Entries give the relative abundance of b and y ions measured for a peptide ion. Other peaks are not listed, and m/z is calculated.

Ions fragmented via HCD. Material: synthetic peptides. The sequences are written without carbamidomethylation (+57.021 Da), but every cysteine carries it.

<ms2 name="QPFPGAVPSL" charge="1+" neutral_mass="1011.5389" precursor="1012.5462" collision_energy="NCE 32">
<mzs>219.134 226.119 316.187 373.187 415.255 470.240 598.298 640.366 697.367 787.435 881.452</mzs>
<intensities>7 85 100 96 22 19 22 59 52 19 15</intensities>
<ion>"y2" "b2" "y3" "b3" "y4" "b4" "b6" "y7" "b7" "y8" "b9"</ion>
</ms2>

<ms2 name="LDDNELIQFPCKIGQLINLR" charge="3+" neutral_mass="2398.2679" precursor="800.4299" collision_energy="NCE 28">
<mzs>175.119 229.118 288.203 344.145 402.246 458.188 515.330 527.840 587.231 607.856 628.414 656.382 700.315 729.916 756.473 793.945 813.494 850.487 907.029 926.578 941.457 971.551 1028.572 1086.086 1088.526 1143.599 1311.757</mzs>
<intensities>17 28 5 8 5 3 9 3 26 5 9 95 23 69 5 69 35 100 65 11 5 22 22 32 5 31 18</intensities>
<ion>"y1" "b2" "y2" "b3" "y3" "b4" "y4" "y9^2" "b5" "y10^2" "y5" "y11^2" "b6" "y12^2" "y6" "y13^2" "y7" "y14^2" "y15^2" "y8" "b8" "y16^2" "y17^2" "y18^2" "b9" "y19^2" "y11"</ion>
</ms2>

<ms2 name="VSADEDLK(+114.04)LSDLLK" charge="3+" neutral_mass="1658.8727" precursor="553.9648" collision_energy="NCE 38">
<mzs>147.113 187.108 260.197 373.281 465.785 488.308 522.327 575.340 579.840 617.241 688.424 930.562 1043.646 1158.673 1287.715 1402.742</mzs>
<intensities>42 25 35 26 7 18 8 65 6 9 100 49 20 23 6 7</intensities>
<ion>"y1" "b2" "y2" "y3" "y7^2" "y4" "y8^2" "y5" "y9^2" "b6" "y6" "y7" "y8" "y9" "y10" "y11"</ion>
</ms2>

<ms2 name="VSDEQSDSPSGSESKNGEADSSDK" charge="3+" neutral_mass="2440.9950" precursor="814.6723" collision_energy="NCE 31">
<mzs>147.113 187.108 262.140 302.135 349.172 431.177 436.204 525.739 551.231 559.236 569.255 622.268 677.292 705.803 749.319 751.310 761.295 797.845 808.332 841.361 898.874 922.375 942.391 1006.420 1050.470 1070.941 1128.455 1137.502 1171.971 1266.544 1353.576 1410.598 1497.630 1594.683 1681.715</mzs>
<intensities>10 26 15 24 11 17 46 4 17 9 6 23 5 17 14 5 4 100 27 78 36 27 94 23 8 18 19 21 24 11 9 13 7 16 3</intensities>
<ion>"y1" "b2" "y2" "b3" "y3" "b4" "y4" "y10^2" "y5" "b5" "y11^2" "y6" "y13^2" "y14^2" "y15^2" "y7" "b7" "y16^2" "y8" "y17^2" "y18^2" "y9" "y19^2" "y20^2" "y10" "y21^2" "y22^2" "y11" "y23^2" "y12" "y13" "y14" "y15" "y16" "y17"</ion>
</ms2>

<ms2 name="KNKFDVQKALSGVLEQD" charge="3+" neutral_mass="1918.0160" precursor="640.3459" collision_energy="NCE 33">
<mzs>134.045 262.103 371.240 391.146 494.782 504.230 518.309 530.301 586.843 630.359 633.336 658.870 708.404 732.404 764.946 829.467 860.462 893.497 988.557 1059.595 1172.679 1415.801</mzs>
<intensities>21 44 5 4 2 1 5 7 15 10 11 20 100 13 49 22 11 2 5 6 8 2</intensities>
<ion>"y1" "y2" "b3" "y3" "b8^2" "y4" "b4" "b9^2" "b10^2" "b11^2" "b5" "b12^2" "b13^2" "b6" "b14^2" "b15^2" "b7" "b16^2" "b8" "b9" "b10" "b13"</ion>
</ms2>

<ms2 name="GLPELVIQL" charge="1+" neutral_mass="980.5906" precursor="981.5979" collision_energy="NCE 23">
<mzs>260.160 373.245 397.208 472.313 510.292 585.397 609.361 722.445 811.492 850.503</mzs>
<intensities>2 5 5 3 21 4 100 80 39 43</intensities>
<ion>"y2" "y3" "b4" "y4" "b5" "y5" "b6" "b7" "y7" "b8"</ion>
</ms2>

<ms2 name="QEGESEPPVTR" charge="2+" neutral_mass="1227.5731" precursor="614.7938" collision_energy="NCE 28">
<mzs>175.119 258.108 276.167 285.174 315.130 444.173 472.288 569.341 660.247 698.383 785.415 914.458 971.479 1100.522</mzs>
<intensities>4 10 5 9 2 2 9 100 3 12 33 5 34 4</intensities>
<ion>"y1" "b2" "y2" "y5^2" "b3" "b4" "y4" "y5" "b6" "y6" "y7" "y8" "y9" "y10"</ion>
</ms2>

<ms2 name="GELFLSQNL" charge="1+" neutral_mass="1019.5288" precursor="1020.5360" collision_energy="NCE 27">
<mzs>132.102 187.071 246.145 300.155 374.203 447.224 461.235 560.308 574.320 647.340 721.388 775.398 834.472 889.441</mzs>
<intensities>3 5 39 82 39 100 65 90 45 52 30 37 16 31</intensities>
<ion>"y1" "b2" "y2" "b3" "y3" "b4" "y4" "b5" "y5" "b6" "y6" "b7" "y7" "b8"</ion>
</ms2>

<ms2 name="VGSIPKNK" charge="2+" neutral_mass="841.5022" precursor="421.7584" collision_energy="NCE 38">
<mzs>147.113 157.097 243.655 244.129 261.156 372.224 389.251 486.303 599.388 686.420 743.441</mzs>
<intensities>70 30 5 23 58 5 16 100 7 5 17</intensities>
<ion>"y1" "b2" "y4^2" "b3" "y2" "y7^2" "y3" "y4" "y5" "y6" "y7"</ion>
</ms2>

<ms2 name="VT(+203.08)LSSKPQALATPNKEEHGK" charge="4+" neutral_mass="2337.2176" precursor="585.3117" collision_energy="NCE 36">
<mzs>147.113 204.134 341.193 410.227 421.212 469.738 470.236 520.262 599.278 604.319 645.681 712.371 727.373 760.397 824.444 841.416 867.960 911.476 938.469 968.018 1039.517 1110.554 1223.638 1519.786</mzs>
<intensities>13 35 30 11 6 60 28 8 19 21 7 36 7 100 12 26 8 44 96 47 30 36 9 30</intensities>
<ion>"y1" "y2" "y3" "b6^2" "y7^2" "y8^2" "y4" "y9^2" "y5" "b4" "y18^3" "b18^3" "y6" "y14^2" "y15^2" "y7" "y16^2" "y17^2" "y8" "y18^2" "y9" "y10" "y11" "y14"</ion>
</ms2>

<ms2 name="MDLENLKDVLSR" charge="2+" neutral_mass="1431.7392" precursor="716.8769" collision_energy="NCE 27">
<mzs>175.119 247.075 360.159 472.780 474.303 489.201 537.301 589.330 593.843 603.244 651.357 830.509 944.552 959.450 1058.519 1073.595</mzs>
<intensities>8 23 15 8 23 8 15 31 100 8 23 15 31 8 8 15</intensities>
<ion>"y1" "b2" "b3" "y8^2" "y4" "b4" "y9^2" "y5" "y10^2" "b5" "y11^2" "y7" "y8" "b8" "b9" "y9"</ion>
</ms2>

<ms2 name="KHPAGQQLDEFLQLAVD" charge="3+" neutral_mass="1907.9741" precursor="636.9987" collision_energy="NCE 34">
<mzs>134.045 233.113 266.161 304.150 310.169 374.198 417.234 430.741 434.251 488.254 491.272 545.293 552.775 619.331 626.309 682.852 746.881 747.390 803.423 838.941 860.474 975.501 1104.543 1251.612 1364.696</mzs>
<intensities>18 48 12 2 1 5 2 3 3 9 1 1 29 5 91 74 100 80 29 17 6 6 8 8 5</intensities>
<ion>"y1" "y2" "b2" "y3" "b6^2" "b7^2" "y4" "b8^2" "b4" "b9^2" "b5" "y5" "b10^2" "b6" "b11^2" "b12^2" "b13^2" "b7" "b14^2" "b15^2" "b8" "b9" "b10" "b11" "b12"</ion>
</ms2>